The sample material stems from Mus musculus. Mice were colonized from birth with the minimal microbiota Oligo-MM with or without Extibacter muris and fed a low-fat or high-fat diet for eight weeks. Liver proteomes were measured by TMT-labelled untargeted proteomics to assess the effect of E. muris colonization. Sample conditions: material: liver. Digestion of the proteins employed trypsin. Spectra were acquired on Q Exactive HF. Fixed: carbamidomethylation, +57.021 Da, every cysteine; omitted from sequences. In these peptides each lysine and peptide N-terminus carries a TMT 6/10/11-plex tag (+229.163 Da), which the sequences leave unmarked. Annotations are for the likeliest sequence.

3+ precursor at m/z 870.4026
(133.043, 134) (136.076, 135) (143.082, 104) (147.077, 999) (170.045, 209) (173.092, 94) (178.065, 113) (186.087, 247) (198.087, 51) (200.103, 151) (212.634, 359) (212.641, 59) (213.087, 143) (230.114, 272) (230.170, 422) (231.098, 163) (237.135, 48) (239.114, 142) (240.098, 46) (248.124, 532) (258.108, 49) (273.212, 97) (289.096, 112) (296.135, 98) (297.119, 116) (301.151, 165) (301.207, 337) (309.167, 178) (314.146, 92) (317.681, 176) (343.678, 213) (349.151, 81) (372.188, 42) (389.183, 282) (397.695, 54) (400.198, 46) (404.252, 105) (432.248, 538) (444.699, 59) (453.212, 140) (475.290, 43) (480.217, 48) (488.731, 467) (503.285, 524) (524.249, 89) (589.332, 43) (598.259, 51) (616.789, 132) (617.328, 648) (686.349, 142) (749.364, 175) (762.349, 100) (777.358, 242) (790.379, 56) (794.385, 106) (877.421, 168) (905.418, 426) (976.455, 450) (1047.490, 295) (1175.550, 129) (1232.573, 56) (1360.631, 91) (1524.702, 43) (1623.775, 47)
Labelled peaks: 133.043 -> C(cam) immonium, 136.076 -> Y immonium, 143.082 -> internal AA, 147.077 -> y1, 173.092 -> internal AT, 186.087 -> internal AN, 200.103 -> internal QA, 230.114 -> y2-H2O, 230.170 -> whole tag, 231.098 -> y2-NH3, 237.135 -> internal VH, 239.114 -> internal HT, 248.124 -> y2, 273.212 -> a1, 289.096 -> internal CQ, 296.135 -> internal HTG, 301.151 -> y3-H2O, 301.207 -> b1, 314.146 -> internal QGQ, 349.151 -> internal GQY, 372.188 -> y4-H2O, 400.198 -> internal YVH, 404.252 -> a2, 432.248 -> b2, 475.290 -> a3, 503.285 -> b3, 589.332 -> a4, 617.328 -> b4, 749.364 -> a5, 777.358 -> b5, 877.421 -> a6, 905.418 -> b6, 976.455 -> b7, 1047.490 -> b8, 1175.550 -> b9, 1232.573 -> b10, 1360.631 -> b11
Candidate: AMANCQAAQGQYVHTGSSGAAATQ (prob. 99%)
Calculated monoisotopic mass: 2608.1961 Da; Error: -3.9 ppm; Share of listed intensity explained: 71%; Cleavages seen: 13 of 23; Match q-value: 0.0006; From protein: Fructose-bisphosphate aldolase B (Aldob, Q91Y97); Taxon: Mus musculus; Neutral mass: 2608.186 Da